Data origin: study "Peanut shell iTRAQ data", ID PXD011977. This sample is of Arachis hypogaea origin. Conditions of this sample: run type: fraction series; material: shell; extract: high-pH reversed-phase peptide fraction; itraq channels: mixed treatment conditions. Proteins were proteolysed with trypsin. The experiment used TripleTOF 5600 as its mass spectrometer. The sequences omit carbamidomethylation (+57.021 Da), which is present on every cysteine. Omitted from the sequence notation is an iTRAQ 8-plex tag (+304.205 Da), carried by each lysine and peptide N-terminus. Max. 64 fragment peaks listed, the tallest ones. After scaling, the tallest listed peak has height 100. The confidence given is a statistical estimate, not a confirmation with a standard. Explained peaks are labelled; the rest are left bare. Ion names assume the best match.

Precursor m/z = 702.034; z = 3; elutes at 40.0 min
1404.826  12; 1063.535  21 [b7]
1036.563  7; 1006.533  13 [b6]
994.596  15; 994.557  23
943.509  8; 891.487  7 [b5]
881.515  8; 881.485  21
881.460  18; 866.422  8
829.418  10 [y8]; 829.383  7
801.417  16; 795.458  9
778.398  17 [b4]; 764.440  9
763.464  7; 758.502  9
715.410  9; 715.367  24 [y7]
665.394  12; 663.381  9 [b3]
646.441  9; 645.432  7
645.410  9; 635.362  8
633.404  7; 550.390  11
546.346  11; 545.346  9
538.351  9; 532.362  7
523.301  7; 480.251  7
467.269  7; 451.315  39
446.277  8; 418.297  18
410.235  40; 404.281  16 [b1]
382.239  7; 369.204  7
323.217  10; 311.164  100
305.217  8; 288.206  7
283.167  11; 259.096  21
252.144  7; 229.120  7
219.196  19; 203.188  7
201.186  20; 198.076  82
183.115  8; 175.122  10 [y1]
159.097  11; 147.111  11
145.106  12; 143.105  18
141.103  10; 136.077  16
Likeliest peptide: VMQDIDGVLNPATPSSR (0.90)
Modified residues: only the fixed ones
Molecular formula: C82[13C]7H150N25[15N]O30S
Calculated monoisotopic mass: 2103.0937 Da
Cleavages seen: 9 of 16